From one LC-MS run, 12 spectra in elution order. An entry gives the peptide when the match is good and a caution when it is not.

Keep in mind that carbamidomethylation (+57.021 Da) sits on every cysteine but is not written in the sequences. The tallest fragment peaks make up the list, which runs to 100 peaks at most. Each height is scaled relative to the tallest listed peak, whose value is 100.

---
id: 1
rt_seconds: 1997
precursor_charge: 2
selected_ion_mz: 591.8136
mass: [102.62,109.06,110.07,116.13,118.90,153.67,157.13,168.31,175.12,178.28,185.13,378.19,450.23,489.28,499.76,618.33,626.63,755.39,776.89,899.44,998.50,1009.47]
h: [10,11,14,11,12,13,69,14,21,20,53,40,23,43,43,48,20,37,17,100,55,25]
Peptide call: ALVGSHESNIR [0.99]
Annotation: [(110.07, "immonium H"), (157.13, "a(2)"), (175.12, "y(1)"), (185.13, "b(2)"), (378.19, "y(6)++"), (450.23, "y(8)++"), (489.28, "y(4)"), (499.76, "y(9)++"), (618.33, "y(5)"), (755.39, "y(6)"), (899.44, "y(8)"), (998.50, "y(9)")]

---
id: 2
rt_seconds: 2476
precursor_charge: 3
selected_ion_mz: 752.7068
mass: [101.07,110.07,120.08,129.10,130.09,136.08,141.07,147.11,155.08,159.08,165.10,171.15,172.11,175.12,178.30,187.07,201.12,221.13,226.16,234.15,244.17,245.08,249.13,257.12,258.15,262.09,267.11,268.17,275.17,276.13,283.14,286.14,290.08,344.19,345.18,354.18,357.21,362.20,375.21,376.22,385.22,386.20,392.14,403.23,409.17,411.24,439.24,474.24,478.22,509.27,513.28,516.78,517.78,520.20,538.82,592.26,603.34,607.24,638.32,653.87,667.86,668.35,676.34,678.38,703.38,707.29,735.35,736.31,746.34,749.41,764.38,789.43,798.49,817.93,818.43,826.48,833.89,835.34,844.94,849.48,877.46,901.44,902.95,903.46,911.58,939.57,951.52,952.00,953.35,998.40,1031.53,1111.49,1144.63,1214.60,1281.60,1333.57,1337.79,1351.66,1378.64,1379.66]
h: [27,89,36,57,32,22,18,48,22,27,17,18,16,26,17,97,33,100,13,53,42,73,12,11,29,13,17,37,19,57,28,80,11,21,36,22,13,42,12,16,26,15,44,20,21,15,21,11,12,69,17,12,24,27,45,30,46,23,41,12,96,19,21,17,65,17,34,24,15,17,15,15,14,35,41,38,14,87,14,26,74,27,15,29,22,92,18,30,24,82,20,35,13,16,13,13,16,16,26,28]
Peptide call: AAGRPPQAQPGLLYGADEQCR as its M+1 isotope [0.99]
Annotation: [(101.07, "immonium Q"), (136.08, "immonium Y"), (172.11, "a(3)"), (175.12, "y(1)"), (375.21, "b(8)++"), (409.17, "y(7)-H2O++"), (439.24, "b(9)++"), (592.26, "y(4)"), (678.38, "b(7)"), (707.29, "y(5)"), (749.41, "b(8)"), (835.34, "y(7)"), (849.48, "a(9)"), (877.46, "b(9)"), (998.40, "y(8)"), (1031.53, "b(11)"), (1111.49, "y(9)"), (1144.63, "b(12)"), (1281.60, "y(11)"), (1378.64, "y(12)")]

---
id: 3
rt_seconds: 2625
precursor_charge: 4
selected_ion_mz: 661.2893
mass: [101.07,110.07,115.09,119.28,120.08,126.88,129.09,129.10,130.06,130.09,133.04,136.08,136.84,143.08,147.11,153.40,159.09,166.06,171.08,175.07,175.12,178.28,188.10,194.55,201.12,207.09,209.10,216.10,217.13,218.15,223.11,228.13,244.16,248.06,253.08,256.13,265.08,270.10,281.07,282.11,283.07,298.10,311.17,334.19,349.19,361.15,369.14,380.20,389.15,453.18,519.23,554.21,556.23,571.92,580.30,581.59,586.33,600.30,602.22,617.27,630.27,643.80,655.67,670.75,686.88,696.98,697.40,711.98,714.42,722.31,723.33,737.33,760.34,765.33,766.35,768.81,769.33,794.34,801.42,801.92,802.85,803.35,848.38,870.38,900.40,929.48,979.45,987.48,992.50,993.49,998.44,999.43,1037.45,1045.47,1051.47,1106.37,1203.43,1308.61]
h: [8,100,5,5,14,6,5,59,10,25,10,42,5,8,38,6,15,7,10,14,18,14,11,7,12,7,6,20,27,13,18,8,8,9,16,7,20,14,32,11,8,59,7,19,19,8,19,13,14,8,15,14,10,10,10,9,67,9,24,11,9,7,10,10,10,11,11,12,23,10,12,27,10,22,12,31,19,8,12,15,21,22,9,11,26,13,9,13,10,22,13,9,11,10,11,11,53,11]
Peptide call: CHAANPNGRYYWGGHYSWDMAK as its M+1 isotope [0.90]
Annotation: [(110.07, "immonium H"), (129.10, "y(1)-H2O"), (130.09, "y(1)-NH3"), (133.04, "a(1)"), (136.08, "immonium Y"), (147.11, "y(1)"), (159.09, "immonium W"), (201.12, "y(2)-NH3"), (218.15, "y(2)"), (270.10, "a(2)"), (298.10, "b(2)"), (349.19, "y(3)"), (369.14, "b(3)"), (389.15, "internal SWD"), (519.23, "y(8)++"), (554.21, "b(5)"), (737.33, "y(6)"), (765.33, "b(13)-H2O++"), (794.34, "b(14)-NH3++"), (802.85, "b(14)++"), (803.35, "b(14)++ isotope"), (900.40, "y(7)"), (1037.45, "y(8)")]

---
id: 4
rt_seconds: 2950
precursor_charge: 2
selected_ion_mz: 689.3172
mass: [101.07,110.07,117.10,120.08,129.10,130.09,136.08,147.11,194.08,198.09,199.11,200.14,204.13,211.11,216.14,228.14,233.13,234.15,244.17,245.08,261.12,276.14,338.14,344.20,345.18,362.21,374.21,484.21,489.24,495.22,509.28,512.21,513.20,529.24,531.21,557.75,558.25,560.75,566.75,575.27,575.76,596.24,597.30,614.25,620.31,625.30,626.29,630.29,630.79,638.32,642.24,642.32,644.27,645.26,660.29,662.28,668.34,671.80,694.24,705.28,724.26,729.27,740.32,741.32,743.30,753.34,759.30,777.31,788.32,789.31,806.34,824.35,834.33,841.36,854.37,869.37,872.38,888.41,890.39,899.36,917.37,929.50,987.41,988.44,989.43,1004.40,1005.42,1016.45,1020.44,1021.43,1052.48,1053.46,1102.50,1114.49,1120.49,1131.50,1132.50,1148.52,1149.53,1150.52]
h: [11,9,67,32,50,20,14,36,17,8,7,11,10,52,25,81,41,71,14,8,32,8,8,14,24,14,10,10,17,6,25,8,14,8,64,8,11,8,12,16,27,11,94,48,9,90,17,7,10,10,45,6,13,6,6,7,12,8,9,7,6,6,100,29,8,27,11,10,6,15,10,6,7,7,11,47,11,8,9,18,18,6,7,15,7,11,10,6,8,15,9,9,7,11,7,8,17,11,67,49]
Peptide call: VQPYLDEFQSK with an aluminium ion in place of three protons (+23.958 Da); the site is not settled [0.90]
Annotation: [(101.07, "immonium Q"), (120.08, "immonium F"), (129.10, "y(1)-H2O"), (130.09, "y(1)-NH3"), (136.08, "immonium Y"), (147.11, "y(1)"), (200.14, "a(2)"), (211.11, "b(2)-NH3"), (216.14, "y(2)-H2O"), (228.14, "b(2)"), (234.15, "y(2)"), (344.20, "y(3)-H2O"), (345.18, "y(3)-NH3"), (362.21, "y(3)"), (374.21, "internal PYL"), (509.28, "y(4)"), (513.20, "internal PYLD[Cation:Al]"), (566.75, "y(9)-H2O++"), (575.76, "y(9)++"), (620.31, "y(5)-H2O"), (630.79, "y(10)-H2O++"), (638.32, "y(5)"), (642.24, "internal PYLD[Cation:Al]E"), (740.32, "b(6)"), (759.30, "y(6)-H2O"), (777.31, "y(6)"), (789.31, "internal PYLD[Cation:Al]EF"), (869.37, "b(7)"), (872.38, "y(7)-H2O"), (890.39, "y(7)"), (1053.46, "y(8)"), (1132.50, "y(9)-H2O"), (1150.52, "y(9)")]

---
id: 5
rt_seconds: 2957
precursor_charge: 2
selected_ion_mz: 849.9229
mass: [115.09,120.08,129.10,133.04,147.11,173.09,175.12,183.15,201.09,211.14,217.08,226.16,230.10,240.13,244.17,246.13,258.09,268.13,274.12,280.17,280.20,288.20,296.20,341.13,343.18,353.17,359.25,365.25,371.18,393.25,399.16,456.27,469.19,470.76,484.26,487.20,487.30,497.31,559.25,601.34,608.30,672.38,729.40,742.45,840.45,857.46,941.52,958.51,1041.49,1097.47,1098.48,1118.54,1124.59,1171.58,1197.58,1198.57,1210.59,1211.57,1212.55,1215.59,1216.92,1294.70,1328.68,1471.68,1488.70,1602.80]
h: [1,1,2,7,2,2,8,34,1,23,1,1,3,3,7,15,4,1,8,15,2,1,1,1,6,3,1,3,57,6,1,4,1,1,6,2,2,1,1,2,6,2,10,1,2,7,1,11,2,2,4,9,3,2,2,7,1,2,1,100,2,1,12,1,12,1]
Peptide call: PICLPCTQGANQALR [0.99]
Annotation: [(133.04, "immonium C(cam)"), (175.12, "y(1)"), (183.15, "a(2)"), (211.14, "b(2)"), (230.10, "internal PC-CO"), (246.13, "internal IC-CO"), (258.09, "internal PC"), (274.12, "internal IC"), (288.20, "y(2)"), (343.18, "a(3)"), (353.17, "b(3)-H2O"), (359.25, "y(3)"), (371.18, "b(3)"), (456.27, "a(4)"), (484.26, "b(4)"), (487.20, "internal PCTQ"), (487.30, "y(4)"), (601.34, "y(5)"), (608.30, "y(11)++"), (672.38, "y(6)"), (729.40, "y(7)"), (857.46, "y(8)"), (958.51, "y(9)"), (1118.54, "y(10)"), (1197.58, "y(11)-H2O"), (1198.57, "y(11)-NH3"), (1212.55, "b(11)"), (1215.59, "y(11)"), (1328.68, "y(12)"), (1471.68, "y(13)-NH3"), (1488.70, "y(13)")]

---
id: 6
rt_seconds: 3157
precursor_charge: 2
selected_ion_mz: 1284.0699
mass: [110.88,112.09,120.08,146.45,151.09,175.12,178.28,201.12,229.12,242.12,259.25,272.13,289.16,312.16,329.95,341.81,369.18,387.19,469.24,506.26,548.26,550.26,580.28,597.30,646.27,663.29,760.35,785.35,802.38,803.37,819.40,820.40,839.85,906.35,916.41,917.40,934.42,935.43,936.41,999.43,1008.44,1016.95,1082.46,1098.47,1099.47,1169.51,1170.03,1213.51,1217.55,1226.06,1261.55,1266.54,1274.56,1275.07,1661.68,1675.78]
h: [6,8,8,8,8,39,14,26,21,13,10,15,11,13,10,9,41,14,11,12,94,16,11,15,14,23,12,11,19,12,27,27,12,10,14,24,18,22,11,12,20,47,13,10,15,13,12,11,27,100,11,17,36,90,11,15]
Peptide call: DLTGFPGSLNQQ[Deamidated]EEDDRDCVNR as its M+1 isotope [0.30]; or DLTGFPGSLNQ[Deamidated]QEEDDRDCVNR as its M+1 isotope [0.25]; or DLTGFPGSLN[Deamidated]QQEEDDRDCVNR as its M+1 isotope [0.20]; or DLTGFPGSLNQQEEDDRDCVNR as its M+2 isotope [0.15]
A deamidated peptide is hard to tell from a heavier isotope of the unmodified one.
Annotation (best match): [(112.09, "immonium R-NH3"), (120.08, "immonium F"), (175.12, "y(1)"), (201.12, "a(2)"), (229.12, "b(2)"), (242.12, "internal PGS"), (272.13, "y(2)-NH3"), (289.16, "y(2)"), (312.16, "b(3)-H2O"), (369.18, "b(4)-H2O"), (387.19, "b(4)"), (469.24, "internal PGSLN"), (548.26, "y(4)"), (597.30, "internal PGSLNQ"), (646.27, "y(5)-NH3"), (663.29, "y(5)"), (802.38, "y(6)-NH3"), (819.40, "y(6)"), (820.40, "y(6) isotope"), (839.85, "y(13)++"), (916.41, "y(7)-H2O"), (917.40, "y(7)-NH3"), (934.42, "y(7)"), (935.43, "y(7) isotope"), (1008.44, "y(17)-NH3++"), (1016.95, "y(17)++"), (1169.51, "y(20)++"), (1217.55, "y(21)-NH3++"), (1226.06, "y(21)++"), (1274.56, "precursor-H2O++"), (1275.07, "precursor-NH3++"), (1661.68, "y(13)-NH3")]

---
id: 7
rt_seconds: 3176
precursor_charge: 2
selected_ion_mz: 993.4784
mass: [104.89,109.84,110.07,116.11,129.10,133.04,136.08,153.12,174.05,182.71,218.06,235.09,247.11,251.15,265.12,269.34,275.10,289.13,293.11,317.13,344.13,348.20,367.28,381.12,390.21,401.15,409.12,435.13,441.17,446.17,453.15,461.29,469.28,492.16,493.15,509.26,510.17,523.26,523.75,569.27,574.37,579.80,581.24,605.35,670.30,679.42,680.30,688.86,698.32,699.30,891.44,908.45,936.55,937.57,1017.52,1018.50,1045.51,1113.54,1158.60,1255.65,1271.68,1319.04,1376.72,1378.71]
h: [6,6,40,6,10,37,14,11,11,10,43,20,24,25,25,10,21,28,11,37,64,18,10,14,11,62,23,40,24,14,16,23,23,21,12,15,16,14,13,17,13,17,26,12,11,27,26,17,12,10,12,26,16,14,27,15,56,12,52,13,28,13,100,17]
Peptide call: EYCGVPGNGDKEPLHLLS as its M+1 isotope [0.80]; or something else [0.20]
Annotation: [(110.07, "immonium H"), (133.04, "immonium C(cam)"), (136.08, "immonium Y"), (265.12, "a(2)"), (275.10, "b(2)-H2O"), (293.11, "b(2)"), (317.13, "internal CGV"), (348.20, "internal PLH"), (381.12, "internal YCG"), (435.13, "b(3)-H2O"), (441.17, "internal PGNGD"), (453.15, "b(3)"), (461.29, "internal PLHL"), (469.28, "y(4)"), (492.16, "b(4)-H2O"), (510.17, "b(4)"), (569.27, "internal PGNGDK"), (574.37, "internal PLHLL"), (679.42, "y(6)"), (688.86, "y(13)++"), (936.55, "y(8)"), (1376.72, "y(13)")]

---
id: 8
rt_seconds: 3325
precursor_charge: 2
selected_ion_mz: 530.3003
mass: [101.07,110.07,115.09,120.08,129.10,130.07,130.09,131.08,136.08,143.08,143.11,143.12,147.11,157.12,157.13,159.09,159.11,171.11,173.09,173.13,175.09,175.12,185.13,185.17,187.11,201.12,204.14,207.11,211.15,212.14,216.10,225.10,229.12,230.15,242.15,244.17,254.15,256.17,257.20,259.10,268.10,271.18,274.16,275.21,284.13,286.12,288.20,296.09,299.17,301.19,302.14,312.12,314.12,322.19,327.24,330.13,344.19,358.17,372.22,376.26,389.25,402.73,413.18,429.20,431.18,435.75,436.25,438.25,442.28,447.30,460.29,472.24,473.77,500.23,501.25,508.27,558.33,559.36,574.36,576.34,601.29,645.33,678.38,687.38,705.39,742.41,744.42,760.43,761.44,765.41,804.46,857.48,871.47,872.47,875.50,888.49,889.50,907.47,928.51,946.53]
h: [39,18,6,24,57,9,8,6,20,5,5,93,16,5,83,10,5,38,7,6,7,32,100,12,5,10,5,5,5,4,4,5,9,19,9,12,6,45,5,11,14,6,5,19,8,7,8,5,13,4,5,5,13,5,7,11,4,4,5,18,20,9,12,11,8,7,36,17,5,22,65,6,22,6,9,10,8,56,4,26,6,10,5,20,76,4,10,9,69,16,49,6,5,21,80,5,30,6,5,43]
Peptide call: LAAVEEATKK [0.90]
Annotation: [(129.10, "y(1)-H2O"), (130.09, "y(1)-NH3"), (147.11, "y(1)"), (157.13, "a(2)"), (185.13, "b(2)"), (242.15, "internal AAV"), (256.17, "b(3)"), (257.20, "y(2)-H2O"), (275.21, "y(2)"), (284.13, "internal EAT-H2O"), (301.19, "internal ATK"), (302.14, "internal EAT"), (312.12, "internal EEA-H2O"), (330.13, "internal EEA"), (344.19, "y(6)-H2O++"), (358.17, "internal VEE"), (376.26, "y(3)"), (402.73, "y(7)++"), (429.20, "internal AVEE"), (438.25, "y(8)++"), (447.30, "y(4)"), (473.77, "y(9)++"), (558.33, "y(5)-H2O"), (576.34, "y(5)"), (687.38, "y(6)-H2O"), (705.39, "y(6)"), (804.46, "y(7)"), (857.48, "y(8)-H2O"), (875.50, "y(8)"), (928.51, "y(9)-H2O"), (946.53, "y(9)")]

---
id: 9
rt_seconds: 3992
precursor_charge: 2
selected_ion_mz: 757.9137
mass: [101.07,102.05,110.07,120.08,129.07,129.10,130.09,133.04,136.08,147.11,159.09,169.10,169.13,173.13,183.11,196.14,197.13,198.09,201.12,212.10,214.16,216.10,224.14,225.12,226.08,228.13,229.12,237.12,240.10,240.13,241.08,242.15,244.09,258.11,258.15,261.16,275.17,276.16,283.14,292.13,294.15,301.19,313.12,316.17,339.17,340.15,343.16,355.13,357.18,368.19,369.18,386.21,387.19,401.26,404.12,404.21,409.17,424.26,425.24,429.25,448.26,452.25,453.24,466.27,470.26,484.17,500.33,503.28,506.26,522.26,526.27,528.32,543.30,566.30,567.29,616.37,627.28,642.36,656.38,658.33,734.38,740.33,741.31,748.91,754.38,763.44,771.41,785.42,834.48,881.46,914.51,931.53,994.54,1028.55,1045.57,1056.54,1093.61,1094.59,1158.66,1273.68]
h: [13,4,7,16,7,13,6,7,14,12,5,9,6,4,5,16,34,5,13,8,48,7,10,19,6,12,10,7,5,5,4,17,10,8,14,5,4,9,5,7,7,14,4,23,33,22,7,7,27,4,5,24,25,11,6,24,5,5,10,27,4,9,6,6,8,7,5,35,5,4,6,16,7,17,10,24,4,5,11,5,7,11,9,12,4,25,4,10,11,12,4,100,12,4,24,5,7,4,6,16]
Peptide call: QLDLNPAFLVQEK [0.99]
Annotation: [(101.07, "a(1)"), (102.05, "immonium E"), (120.08, "immonium F"), (129.10, "y(1)-H2O"), (130.09, "y(1)-NH3"), (147.11, "y(1)"), (169.10, "internal PA"), (201.12, "internal LD-CO"), (212.10, "internal NP"), (214.16, "a(2)"), (224.14, "b(2)-H2O"), (225.12, "b(2)-NH3"), (228.13, "internal LN"), (229.12, "internal LD"), (240.10, "internal QE-H2O"), (242.15, "b(2)"), (258.11, "internal QE"), (258.15, "y(2)-H2O"), (261.16, "internal FL"), (276.16, "y(2)"), (283.14, "internal NPA"), (316.17, "internal PAF"), (339.17, "b(3)-H2O"), (340.15, "b(3)-NH3"), (343.16, "internal DLN"), (357.18, "b(3)"), (386.21, "y(3)-H2O"), (387.19, "y(3)-NH3"), (404.21, "y(3)"), (429.25, "internal PAFL"), (452.25, "b(4)-H2O"), (453.24, "b(4)-NH3"), (466.27, "y(8)++"), (470.26, "b(4)"), (503.28, "y(4)"), (528.32, "internal PAFLV"), (566.30, "b(5)-H2O"), (616.37, "y(5)"), (656.38, "internal PAFLVQ"), (734.38, "b(7)-H2O"), (748.91, "precursor-H2O++"), (763.44, "y(6)"), (834.48, "y(7)"), (881.46, "b(8)-H2O"), (914.51, "y(8)-NH3"), (931.53, "y(8)"), (994.54, "b(9)-H2O"), (1028.55, "y(9)-NH3"), (1045.57, "y(9)"), (1093.61, "b(10)-H2O"), (1094.59, "b(10)-NH3"), (1158.66, "y(10)"), (1273.68, "y(11)")]

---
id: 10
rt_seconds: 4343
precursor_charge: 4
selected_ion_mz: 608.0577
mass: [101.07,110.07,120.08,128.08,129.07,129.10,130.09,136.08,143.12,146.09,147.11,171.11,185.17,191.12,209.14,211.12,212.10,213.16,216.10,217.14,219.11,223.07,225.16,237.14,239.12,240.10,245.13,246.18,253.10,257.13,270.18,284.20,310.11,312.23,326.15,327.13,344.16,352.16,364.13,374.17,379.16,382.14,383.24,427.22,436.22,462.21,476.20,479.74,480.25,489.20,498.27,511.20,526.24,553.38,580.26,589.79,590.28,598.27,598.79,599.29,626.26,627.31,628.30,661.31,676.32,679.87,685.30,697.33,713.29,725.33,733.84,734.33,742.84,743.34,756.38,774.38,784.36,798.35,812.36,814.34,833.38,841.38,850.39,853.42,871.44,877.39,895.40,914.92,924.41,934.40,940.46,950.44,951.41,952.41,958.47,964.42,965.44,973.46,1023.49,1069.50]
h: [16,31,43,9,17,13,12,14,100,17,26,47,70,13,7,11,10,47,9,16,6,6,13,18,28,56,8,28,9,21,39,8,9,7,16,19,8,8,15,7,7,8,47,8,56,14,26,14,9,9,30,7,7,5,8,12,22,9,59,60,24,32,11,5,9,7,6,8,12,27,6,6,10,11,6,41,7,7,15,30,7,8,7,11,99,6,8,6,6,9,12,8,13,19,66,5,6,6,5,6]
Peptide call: unassigned

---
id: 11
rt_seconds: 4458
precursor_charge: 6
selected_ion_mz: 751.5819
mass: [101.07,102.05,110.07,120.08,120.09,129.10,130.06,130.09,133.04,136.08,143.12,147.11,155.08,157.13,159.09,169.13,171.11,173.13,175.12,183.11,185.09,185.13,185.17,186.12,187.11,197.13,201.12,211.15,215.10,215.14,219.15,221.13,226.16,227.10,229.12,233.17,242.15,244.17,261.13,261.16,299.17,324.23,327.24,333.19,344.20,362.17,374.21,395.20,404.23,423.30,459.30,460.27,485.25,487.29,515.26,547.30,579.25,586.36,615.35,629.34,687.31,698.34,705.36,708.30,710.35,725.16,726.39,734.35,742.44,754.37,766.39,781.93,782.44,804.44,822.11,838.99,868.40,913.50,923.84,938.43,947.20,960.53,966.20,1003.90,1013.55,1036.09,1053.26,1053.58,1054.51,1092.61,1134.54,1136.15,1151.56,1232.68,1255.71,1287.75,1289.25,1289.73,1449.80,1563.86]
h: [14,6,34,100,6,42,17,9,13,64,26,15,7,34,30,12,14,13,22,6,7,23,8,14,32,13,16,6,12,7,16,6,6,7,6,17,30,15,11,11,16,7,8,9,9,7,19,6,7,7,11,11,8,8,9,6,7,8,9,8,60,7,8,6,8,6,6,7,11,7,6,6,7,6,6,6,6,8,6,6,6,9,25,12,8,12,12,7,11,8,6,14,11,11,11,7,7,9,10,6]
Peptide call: LAGLVEEMHAAYGKPVFLIGHSLGSLHLLYFLLRQPQAWK as its M+1 isotope [0.85]; or something else [0.15]
Annotation: [(101.07, "immonium Q"), (102.05, "immonium E"), (110.07, "immonium H"), (120.08, "immonium F"), (129.10, "y(1)-H2O"), (130.09, "y(1)-NH3"), (136.08, "immonium Y"), (147.11, "y(1)"), (157.13, "a(2)"), (159.09, "immonium W"), (185.13, "b(2)"), (242.15, "b(3)"), (333.19, "y(2)"), (344.20, "internal PVF"), (404.23, "y(3)"), (515.26, "y(4)-NH3"), (629.34, "y(5)"), (781.93, "y(12)++"), (782.44, "y(12)++ isotope"), (822.11, "y(21)+++"), (913.50, "y(7)"), (1232.68, "y(21)++"), (1289.25, "y(22)++"), (1449.80, "y(11)")]

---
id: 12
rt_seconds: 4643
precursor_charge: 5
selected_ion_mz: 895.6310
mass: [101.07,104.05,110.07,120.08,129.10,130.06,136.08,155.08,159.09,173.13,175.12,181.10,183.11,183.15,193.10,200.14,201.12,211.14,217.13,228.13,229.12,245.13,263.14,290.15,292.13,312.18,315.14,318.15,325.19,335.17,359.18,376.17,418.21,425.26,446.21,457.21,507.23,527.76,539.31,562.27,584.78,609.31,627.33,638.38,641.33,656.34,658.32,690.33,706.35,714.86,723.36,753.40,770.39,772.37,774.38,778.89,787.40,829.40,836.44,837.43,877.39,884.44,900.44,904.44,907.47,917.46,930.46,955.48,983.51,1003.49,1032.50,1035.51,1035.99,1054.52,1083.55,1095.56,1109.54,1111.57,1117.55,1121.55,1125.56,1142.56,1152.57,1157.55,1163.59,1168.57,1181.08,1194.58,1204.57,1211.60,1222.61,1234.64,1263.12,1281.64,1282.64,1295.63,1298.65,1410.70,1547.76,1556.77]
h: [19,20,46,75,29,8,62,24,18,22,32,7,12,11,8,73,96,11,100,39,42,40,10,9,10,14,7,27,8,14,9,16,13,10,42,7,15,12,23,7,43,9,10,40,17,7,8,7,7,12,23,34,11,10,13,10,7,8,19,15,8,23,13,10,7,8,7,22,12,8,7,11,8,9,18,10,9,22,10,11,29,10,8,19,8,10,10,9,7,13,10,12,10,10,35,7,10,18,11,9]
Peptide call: NIMPFPGYQPLN[Deamidated]FHNIFQPFFDM[Oxidation]IHQAQQAMDVNLHR as its M+1 isotope [0.25]; or N[Deamidated]IMPFPGYQPLNFHNIFQPFFDM[Oxidation]IHQAQQAMDVNLHR as its M+1 isotope [0.15]; or NIMPFPGYQPLNFHN[Deamidated]IFQPFFDM[Oxidation]IHQAQQAMDVNLHR as its M+1 isotope [0.15]; or NIMPFPGYQPLNFHNIFQPFFDM[Oxidation]IHQAQQAMDVNLHR as its M+2 isotope [0.15]; or something else [0.30]
A deamidated peptide is hard to tell from a heavier isotope of the unmodified one.
Annotation (best match): [(101.07, "immonium Q"), (104.05, "immonium M"), (110.07, "immonium H"), (120.08, "immonium F"), (136.08, "immonium Y"), (175.12, "y(1)"), (200.14, "a(2)"), (228.13, "b(2)"), (312.18, "y(2)"), (318.15, "internal PGY"), (359.18, "b(3)"), (376.17, "internal MPF"), (425.26, "y(3)"), (446.21, "internal PGYQ"), (507.23, "internal PFFD"), (539.31, "y(4)"), (562.27, "internal PFPGY"), (638.38, "y(5)"), (656.34, "internal PGYQPL"), (690.33, "internal PFPGYQ"), (753.40, "y(6)"), (774.38, "y(13)++"), (829.40, "b(14)++"), (884.44, "y(7)"), (904.44, "y(15)++"), (955.48, "y(8)"), (1083.55, "y(9)"), (1125.56, "y(19)-CH4SO++"), (1142.56, "y(28)+++"), (1157.55, "y(19)++"), (1194.58, "y(10)-NH3"), (1211.60, "y(10)"), (1282.64, "y(11)"), (1410.70, "y(12)"), (1547.76, "y(13)")]

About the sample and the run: Sample from Zalophus californianus. The proteins had been digested by trypsin. Measured on Orbitrap Fusion Lumos.